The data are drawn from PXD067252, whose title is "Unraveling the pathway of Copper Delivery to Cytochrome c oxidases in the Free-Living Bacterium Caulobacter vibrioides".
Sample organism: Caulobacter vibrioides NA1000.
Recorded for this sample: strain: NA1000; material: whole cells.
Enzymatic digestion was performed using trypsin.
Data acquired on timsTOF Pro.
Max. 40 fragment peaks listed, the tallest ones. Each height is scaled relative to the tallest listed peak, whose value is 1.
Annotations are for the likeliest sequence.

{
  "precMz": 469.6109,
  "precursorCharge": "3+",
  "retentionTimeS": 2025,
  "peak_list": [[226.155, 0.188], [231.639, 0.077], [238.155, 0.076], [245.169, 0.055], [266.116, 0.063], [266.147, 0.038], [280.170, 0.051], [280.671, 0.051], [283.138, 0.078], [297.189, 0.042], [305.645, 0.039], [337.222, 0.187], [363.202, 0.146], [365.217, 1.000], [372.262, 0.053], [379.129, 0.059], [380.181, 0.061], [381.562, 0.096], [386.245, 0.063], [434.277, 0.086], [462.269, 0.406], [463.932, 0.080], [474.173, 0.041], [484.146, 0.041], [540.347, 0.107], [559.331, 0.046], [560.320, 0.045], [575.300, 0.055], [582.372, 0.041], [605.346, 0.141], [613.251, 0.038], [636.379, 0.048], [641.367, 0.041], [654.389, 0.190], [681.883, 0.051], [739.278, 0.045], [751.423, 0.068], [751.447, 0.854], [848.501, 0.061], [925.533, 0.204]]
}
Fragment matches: y2-H2O at 226.155, a3 at 238.155, b3 at 266.147, internal-PNA at 283.138, internal-APK at 297.189, a4 at 337.222, b4 at 365.217, y3 at 372.262, a5 at 434.277, b5 at 462.269, parent-NH3^3 at 463.932, y5 at 540.347, b6 at 559.331, y6 at 654.389, y7 at 751.447, y8 at 848.501
ID: PPAVPPPPNAPKPK [99%]
PTMs: none | Precursor error: +1.9 ppm | Explained intensity: 68% | Bonds covered: 8 of 13 | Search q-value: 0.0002 | Organism: Caulobacter vibrioides | Precursor neutral mass: 1405.811 Da | Order not shown by the fragments: P1-A3, A10-P11, K12-K14